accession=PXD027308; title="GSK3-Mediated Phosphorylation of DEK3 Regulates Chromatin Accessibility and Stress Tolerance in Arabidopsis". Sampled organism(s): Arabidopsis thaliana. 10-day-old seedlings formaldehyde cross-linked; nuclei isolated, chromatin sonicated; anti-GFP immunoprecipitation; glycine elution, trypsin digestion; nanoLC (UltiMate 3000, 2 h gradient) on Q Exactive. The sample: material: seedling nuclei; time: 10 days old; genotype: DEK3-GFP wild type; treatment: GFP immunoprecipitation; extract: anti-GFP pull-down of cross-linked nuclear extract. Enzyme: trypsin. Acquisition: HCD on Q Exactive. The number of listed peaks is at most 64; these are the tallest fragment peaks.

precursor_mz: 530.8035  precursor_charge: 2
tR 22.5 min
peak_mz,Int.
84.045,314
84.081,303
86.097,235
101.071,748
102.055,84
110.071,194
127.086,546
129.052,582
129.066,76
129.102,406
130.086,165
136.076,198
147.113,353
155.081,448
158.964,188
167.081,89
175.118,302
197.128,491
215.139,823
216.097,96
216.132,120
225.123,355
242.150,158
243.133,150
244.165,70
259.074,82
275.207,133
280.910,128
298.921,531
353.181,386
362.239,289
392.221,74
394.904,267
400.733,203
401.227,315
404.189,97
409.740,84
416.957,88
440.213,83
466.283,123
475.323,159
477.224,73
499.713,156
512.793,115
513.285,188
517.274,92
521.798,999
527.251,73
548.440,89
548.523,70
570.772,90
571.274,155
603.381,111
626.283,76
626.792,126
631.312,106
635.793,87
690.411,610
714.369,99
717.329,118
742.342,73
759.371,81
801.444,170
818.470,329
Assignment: ELQSQLSKK (confidence 0.99)
PTMs: none
Monoisotopic mass: 1059.5924 Da
Share of listed intensity explained: 57%
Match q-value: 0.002
Protein: Keratin, type I cytoskeletal 9 (KRT9, P35527)
Taxon: Homo sapiens
Neutral mass: 1059.592 Da
Ion assignments:
147.113 y1
275.207 y2
362.239 y3
475.323 y4
603.381 y5
690.411 y6
818.470 y7
409.740 y7++
466.283 y8++
243.133 b2
129.102 y1-H2O
130.086 y1-NH3
801.444 y7-NH3
400.733 y7-H2O++
401.227 y7-NH3++
225.123 b2-H2O
353.181 b3-H2O
440.213 b4-H2O
102.055 a1
215.139 a2
521.798 prec-H2O++
216.097 internal-QS
216.132 internal-SK
242.150 internal-LQ
84.045 immonium E-H2O
84.081 immonium K-NH3
86.097 immonium L/I
101.071 immonium Q